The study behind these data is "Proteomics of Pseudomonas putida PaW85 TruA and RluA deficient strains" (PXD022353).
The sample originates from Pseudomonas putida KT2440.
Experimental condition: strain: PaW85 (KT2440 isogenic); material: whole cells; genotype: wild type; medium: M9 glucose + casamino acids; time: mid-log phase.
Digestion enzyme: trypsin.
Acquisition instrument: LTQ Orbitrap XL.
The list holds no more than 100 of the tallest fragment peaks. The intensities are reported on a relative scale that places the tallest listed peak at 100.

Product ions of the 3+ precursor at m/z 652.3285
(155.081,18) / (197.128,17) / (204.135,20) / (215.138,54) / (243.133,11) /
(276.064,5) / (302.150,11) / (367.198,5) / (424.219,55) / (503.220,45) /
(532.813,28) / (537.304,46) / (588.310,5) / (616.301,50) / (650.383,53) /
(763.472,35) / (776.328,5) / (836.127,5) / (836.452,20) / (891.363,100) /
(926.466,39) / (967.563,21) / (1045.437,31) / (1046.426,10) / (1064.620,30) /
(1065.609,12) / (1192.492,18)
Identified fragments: 204.135 = y(2) | 367.198 = y(3) | 424.219 = y(4) | 537.304 = y(5) | 650.383 = y(6) | 763.472 = y(7) | 967.563 = y(9) | 1064.620 = y(10) | 532.813 = y(10)++ | 503.220 = b(5) | 616.301 = b(6) | 776.328 = b(7) | 891.363 = b(8) | 1045.437 = b(10) | 1192.492 = b(11) | 588.310 = a(6) | 155.081 = int. PG | 276.064 = int. C[Carbamidomethyl]D | 302.150 = int. PGF
Peptide matches: {"RSDGSLC[Carbamidomethyl]DPGFIIIGYGK": "tentative, 50%", "RSDGSLC[Carbamidomethyl]DPGFIILGYGK": "tentative, 50%"}
Observed mass: 1953.964 Da